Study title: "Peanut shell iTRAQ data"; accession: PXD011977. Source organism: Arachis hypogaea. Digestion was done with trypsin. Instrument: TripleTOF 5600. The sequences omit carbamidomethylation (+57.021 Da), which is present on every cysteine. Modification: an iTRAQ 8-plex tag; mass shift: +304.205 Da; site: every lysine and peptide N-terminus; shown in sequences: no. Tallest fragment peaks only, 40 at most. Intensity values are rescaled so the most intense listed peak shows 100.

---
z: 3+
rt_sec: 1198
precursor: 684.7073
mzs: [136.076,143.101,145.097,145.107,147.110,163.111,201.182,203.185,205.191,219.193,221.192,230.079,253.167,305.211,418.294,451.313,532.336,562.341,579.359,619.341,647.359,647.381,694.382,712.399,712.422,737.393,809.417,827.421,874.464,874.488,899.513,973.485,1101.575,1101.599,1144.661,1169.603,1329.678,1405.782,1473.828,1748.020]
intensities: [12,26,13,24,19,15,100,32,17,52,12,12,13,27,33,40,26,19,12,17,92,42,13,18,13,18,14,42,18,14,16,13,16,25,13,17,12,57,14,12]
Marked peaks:
whole tag 305.211
b1 418.294
y1 451.313
b2 532.336
y2-NH3 562.341
b3 647.359
y9-H2O 2+ 694.382
b10 2+ 737.393
y4 809.417
b5-NH3 899.513
b7 1144.661
y9 1405.782
Proposed sequence: INDIRVEVDDQK
Match confidence: confident, 99%
Also possible: none found
Calculated monoisotopic mass: 2051.1472 Da
Precursor mass error: -23.0 ppm
Share of listed intensity explained: 37%
Backbone bonds with an ion: 7 of 11
Observed mass: 2051.100 Da
Stretches of unproven order: I4-E7